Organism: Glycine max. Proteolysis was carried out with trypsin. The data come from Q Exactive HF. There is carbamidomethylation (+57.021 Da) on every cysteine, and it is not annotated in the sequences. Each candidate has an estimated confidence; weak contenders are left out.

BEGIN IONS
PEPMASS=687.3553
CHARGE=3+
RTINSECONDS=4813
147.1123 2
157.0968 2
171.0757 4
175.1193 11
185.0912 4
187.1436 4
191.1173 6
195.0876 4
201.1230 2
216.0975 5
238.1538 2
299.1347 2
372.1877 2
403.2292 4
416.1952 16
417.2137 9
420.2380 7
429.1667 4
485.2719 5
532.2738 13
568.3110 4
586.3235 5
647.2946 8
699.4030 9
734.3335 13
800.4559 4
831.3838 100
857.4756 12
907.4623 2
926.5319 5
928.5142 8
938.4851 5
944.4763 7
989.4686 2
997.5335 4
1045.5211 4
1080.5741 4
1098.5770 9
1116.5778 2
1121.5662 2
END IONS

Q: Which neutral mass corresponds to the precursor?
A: The neutral mass is 2059.044 Da, from (m/z − 1.00728) × 3.

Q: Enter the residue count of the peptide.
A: Number of residues: 19.

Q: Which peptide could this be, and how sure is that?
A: KQDITITGASTLPSDEVER (confidence 99%)

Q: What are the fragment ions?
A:
| m/z | ion |
|---|---|
| 831.3838 | y7 |
| 416.1952 | y7++ |
| 532.2738 | y4 |
| 734.3335 | y6 |
| 857.4756 | b8 |
| 175.1193 | y1 |
| 699.4030 | b6 |
| 1098.5770 | b11-H2O |
| 647.2946 | y5 |
| 928.5142 | b9 |
| 420.2380 | b8-H2O++ |
| 944.4763 | y8 |
| 485.2719 | b4 |
| 586.3235 | b5 |
| 216.0975 | internal GAS |
| 800.4559 | b7 |
| 1045.5211 | y9 |
| 568.3110 | b5-H2O |
| 997.5335 | b10-H2O |
| 403.2292 | y3 |
| 185.0912 | internal PS |
| 372.1877 | b3 |
| 1116.5778 | b11 |
| 157.0968 | internal PS-CO |

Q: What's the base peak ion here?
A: m/z 831.3838, ion y7, the last 7 residues (PSDEVER), charge 1+.